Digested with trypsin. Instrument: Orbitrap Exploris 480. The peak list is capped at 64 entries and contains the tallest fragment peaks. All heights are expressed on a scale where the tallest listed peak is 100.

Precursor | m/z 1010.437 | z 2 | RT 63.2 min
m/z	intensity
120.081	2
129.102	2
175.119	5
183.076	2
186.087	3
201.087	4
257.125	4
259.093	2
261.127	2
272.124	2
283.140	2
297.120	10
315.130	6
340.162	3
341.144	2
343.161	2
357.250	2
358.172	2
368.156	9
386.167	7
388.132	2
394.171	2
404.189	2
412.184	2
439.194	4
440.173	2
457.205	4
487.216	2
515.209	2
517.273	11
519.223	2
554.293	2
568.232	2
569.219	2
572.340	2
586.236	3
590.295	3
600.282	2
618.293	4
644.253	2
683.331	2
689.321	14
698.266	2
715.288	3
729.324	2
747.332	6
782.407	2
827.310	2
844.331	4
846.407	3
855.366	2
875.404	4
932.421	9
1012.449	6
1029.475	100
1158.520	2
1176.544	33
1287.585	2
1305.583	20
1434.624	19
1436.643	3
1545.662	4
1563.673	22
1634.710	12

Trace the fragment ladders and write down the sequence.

The precursor's neutral mass is 2018.859 Da, given m/z 1010.437 and charge 2+.

y ions in order from the C-terminus, measured from water plus a proton (19.018):
y1 175.119: +156.101 = R
y3 404.189: +229.070 = a gap (could be D + N, in either order)
y4 517.273: +113.084 = L/I
y6 689.321: +172.048 = a gap (could be D + G, in either order)
y7 875.404: +186.083 = W
y8 932.421: +57.017 = G
y9 1029.475: +97.054 = P
y10 1176.544: +147.069 = F
y11 1305.583: +129.039 = E
y12 1434.624: +129.041 = E
y13 1563.673: +129.049 = E
y14 1634.710: +71.037 = A
Whole peptide (MH+) minus the last y ion: 385.16 = a stretch of undetermined residues

b ions: N-terminus first, starting mass one proton (1.007):
b2 201.087: +200.080 = a gap (could be A + E, in either order)
b3 315.130: +114.043 = N
b4 386.167: +71.037 = A
b5 457.205: +71.038 = A
b7 715.288: +258.083 = perhaps E + E
b8 844.331: +129.043 = E

That gives <gap 200.080>NAAEEEFPGW<gap 172.048>L<gap 229.070>R; these steps do not settle the rest. Each L may be isoleucine.

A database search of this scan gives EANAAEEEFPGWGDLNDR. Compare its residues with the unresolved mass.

EA accounts for the 200.080 gap (calc. 200.080).
GD accounts for the 172.048 gap (calc. 172.048).
ND accounts for the 229.070 gap (calc. 229.070).
Peptide mass: 2018.861 Da (calculated).

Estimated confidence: 99%
Matched peaks: y1 (175.119); y3 (404.189); y4 (517.273); y6 (689.321); y7 (875.404); y8 (932.421); y9 (1029.475); y10 (1176.544); y11 (1305.583); y12 (1434.624); y13 (1563.673); y14 (1634.710); b2 (201.087); b3 (315.130); b4 (386.167); b5 (457.205); b7 (715.288); b8 (844.331); y9-NH3 (1012.449); y11-H2O (1287.585); y13-H2O (1545.662); b2-H2O (183.076); b3-H2O (297.120); b4-H2O (368.156); b5-H2O (439.194); b5-NH3 (440.173); b6-H2O (568.232); b6-NH3 (569.219); b7-NH3 (698.266); b8-NH3 (827.310); a4 (358.172); int(AN) (186.087); int(ANA) (257.125); int(EE) (259.093); int(AAE) (272.124); int(DLN) (343.161); int(EEE) (388.132); immonium F (120.081)